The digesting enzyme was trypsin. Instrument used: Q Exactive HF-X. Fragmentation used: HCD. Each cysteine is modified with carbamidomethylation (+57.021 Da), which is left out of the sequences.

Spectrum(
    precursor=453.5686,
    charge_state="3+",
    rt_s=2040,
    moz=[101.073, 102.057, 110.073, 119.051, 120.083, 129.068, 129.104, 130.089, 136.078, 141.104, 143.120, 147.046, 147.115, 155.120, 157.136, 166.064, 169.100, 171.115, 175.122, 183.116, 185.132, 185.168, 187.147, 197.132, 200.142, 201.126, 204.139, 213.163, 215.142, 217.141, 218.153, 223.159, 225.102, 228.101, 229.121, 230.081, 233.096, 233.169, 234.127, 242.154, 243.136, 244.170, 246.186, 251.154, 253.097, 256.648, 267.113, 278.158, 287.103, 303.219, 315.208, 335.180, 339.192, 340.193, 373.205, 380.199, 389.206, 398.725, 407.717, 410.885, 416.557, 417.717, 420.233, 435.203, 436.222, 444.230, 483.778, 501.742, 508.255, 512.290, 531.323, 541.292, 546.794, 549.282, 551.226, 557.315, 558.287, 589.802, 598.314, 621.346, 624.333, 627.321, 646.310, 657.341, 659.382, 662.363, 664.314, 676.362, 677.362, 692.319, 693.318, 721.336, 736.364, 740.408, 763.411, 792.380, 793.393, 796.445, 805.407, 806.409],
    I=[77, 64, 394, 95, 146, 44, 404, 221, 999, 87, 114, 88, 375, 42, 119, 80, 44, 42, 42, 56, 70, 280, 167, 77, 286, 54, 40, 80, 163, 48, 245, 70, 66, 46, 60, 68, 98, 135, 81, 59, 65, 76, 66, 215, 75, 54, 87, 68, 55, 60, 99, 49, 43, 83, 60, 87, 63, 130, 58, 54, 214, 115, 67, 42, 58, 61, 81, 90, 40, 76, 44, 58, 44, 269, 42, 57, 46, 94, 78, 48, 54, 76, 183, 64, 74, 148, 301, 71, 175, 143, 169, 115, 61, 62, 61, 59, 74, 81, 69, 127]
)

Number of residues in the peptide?
Residues: 12.

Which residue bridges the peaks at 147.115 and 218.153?
The gap equals 71.038 and corresponds to alanine (A), which has a residue mass of 71.037.

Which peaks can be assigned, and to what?
mz,ion
147.115,y1
218.153,y2
531.323,y5
659.382,y6
796.445,y7
398.725,y7++
483.778,y9++
541.292,y10++
598.314,y11++
129.104,y1-H2O
130.089,y1-NH3
200.142,y2-H2O
201.126,y2-NH3
589.802,y11-NH3++
287.103,internal-NDG
101.073,immonium Q
102.057,immonium E
110.073,immonium H
136.078,immonium Y

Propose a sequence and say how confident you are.
YNDGIHQALEAK, almost certain

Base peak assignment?
That's immonium Y at m/z 136.078, in other words the immonium ion of tyrosine.

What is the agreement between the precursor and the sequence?
Theory gives m/z 453.5615; the error is then +15.7 ppm.